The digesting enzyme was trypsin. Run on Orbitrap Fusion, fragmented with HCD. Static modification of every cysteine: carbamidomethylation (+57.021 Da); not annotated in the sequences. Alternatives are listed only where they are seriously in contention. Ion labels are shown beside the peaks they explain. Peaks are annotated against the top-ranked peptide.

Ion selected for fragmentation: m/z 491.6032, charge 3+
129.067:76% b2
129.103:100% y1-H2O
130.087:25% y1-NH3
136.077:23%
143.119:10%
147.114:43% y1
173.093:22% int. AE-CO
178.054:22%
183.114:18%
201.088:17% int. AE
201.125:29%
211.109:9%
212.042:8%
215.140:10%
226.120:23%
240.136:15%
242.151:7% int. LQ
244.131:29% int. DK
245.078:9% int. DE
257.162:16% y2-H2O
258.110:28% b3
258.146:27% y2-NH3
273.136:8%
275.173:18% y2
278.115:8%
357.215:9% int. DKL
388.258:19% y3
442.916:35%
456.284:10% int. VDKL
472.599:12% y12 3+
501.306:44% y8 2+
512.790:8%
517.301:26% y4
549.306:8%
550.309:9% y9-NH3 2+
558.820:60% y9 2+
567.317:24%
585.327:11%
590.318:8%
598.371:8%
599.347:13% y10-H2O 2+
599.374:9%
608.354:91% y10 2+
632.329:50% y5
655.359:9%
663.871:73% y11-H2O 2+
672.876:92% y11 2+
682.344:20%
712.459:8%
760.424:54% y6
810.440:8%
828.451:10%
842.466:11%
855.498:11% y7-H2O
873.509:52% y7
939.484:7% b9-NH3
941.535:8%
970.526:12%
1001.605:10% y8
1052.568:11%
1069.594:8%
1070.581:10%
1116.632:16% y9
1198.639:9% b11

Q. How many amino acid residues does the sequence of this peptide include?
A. Length: 13 residues.

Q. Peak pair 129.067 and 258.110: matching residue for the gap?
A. Taking the difference yields 129.043, in agreement with glutamate (E), residue mass 129.043.

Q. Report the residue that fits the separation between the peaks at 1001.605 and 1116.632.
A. Gap 115.027: aspartate (D), residue mass 115.027.

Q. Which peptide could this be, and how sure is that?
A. GAEVDKLKDELQK
P(correct): 99%